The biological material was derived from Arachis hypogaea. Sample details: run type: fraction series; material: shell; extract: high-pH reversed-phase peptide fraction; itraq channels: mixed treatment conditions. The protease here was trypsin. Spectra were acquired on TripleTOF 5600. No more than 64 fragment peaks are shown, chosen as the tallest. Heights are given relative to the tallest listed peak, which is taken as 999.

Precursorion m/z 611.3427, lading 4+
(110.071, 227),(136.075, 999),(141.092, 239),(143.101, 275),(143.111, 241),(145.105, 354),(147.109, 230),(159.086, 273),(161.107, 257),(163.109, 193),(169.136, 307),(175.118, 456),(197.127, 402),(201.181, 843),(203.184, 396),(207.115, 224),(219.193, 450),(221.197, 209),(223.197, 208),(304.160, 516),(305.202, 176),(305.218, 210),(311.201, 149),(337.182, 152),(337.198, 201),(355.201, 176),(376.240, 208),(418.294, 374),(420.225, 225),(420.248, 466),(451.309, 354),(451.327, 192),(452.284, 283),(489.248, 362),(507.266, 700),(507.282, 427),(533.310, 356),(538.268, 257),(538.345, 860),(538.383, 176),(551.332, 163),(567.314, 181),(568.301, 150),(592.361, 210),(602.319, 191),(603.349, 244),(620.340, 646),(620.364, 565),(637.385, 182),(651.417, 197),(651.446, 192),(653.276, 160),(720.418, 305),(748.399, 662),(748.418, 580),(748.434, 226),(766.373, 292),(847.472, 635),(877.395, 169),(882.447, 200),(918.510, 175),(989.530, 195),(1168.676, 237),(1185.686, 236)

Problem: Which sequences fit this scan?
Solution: [+304.2054]-DSLQVAATLAPVGTYLSK[+304.2054] (99%)

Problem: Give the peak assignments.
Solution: 451.327 y1 +K[+304.2054]; 538.345 y2 +S; 651.446 y3 +L; 1168.676 y8; 420.248 b1 +[+304.2054]-D; 507.266 b2 +S; 620.364 b3 +L; 748.418 b4 +Q; 847.472 b5 +V; 918.510 b6 +A; 989.530 b7 +A; 489.248 b2-H2O; 602.319 b3-H2O; 1185.686 b9-H2O; 592.361 a3; 720.418 a4; 136.075 Imm-Y

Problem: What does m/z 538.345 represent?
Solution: It is y2 at m/z 538.345: the last 2 residues (SK), charge 1+.